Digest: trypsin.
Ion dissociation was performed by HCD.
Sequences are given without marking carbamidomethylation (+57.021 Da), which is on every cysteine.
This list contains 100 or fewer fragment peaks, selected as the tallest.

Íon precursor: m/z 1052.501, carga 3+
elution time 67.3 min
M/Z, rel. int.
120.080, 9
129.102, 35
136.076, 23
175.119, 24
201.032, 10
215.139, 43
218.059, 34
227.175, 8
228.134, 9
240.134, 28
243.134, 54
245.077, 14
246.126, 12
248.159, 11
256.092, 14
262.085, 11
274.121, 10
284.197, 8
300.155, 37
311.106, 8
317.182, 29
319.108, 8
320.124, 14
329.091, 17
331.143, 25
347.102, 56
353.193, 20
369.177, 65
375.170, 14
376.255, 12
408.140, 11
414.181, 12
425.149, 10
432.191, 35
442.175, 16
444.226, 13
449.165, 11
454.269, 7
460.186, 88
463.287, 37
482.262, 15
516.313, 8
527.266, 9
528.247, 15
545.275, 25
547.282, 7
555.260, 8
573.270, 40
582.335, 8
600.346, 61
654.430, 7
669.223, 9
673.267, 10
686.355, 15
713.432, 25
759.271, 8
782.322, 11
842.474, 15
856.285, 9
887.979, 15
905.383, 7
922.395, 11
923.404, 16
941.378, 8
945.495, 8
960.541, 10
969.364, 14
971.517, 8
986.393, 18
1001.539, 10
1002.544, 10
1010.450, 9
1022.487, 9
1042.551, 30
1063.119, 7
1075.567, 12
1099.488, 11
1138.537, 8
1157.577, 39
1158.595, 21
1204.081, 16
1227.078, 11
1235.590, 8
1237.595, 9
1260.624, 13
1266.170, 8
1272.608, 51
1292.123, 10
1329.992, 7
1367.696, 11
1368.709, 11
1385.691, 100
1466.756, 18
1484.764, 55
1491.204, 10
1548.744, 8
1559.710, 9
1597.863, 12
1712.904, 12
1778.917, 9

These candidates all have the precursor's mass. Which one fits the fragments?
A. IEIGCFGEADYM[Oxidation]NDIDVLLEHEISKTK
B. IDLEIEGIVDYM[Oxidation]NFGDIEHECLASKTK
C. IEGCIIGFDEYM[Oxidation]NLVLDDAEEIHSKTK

(C)
Matched b and y ion counts: 8 for A, 4 for B and 18 for C.

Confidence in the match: 99%
Annotation: 120.080: immonium F | 129.102: y1-H2O | 136.076: immonium Y | 215.139: a2 | 218.059: internal-GC | 227.175: internal-II | 228.134: internal-NL | 243.134: b2 | 245.077: internal-DE | 246.126: internal-CI-CO | 248.159: y2 | 262.085: internal-M[Oxidation]N | 274.121: internal-CI | 284.197: internal-IIG | 300.155: b3 | 311.106: internal-YM[Oxidation] | 317.182: internal-SKT | 320.124: internal-GFD | 329.091: internal-EGC-H2O | 331.143: internal-GCI | 347.102: internal-EGC | 353.193: internal-HSK | 375.170: internal-M[Oxidation]NL | 376.255: y3 | 408.140: internal-DEY | 425.149: internal-YM[Oxidation]N | 432.191: a4 | 442.175: b4-H2O | 444.226: internal-GCII | 449.165: internal-GFDE | 460.186: b4 | 463.287: y4 | 545.275: a5 | 555.260: b5-H2O | 573.270: b5 | 582.335: y5-H2O | 600.346: y5 | 686.355: b6 | 713.432: y6 | 842.474: y7 | 971.517: y8 | 1042.551: y9 | 1157.577: y10 | 1272.608: y11 | 1292.123: y22(2+) | 1385.691: y12 | 1466.756: y13-H2O | 1484.764: y13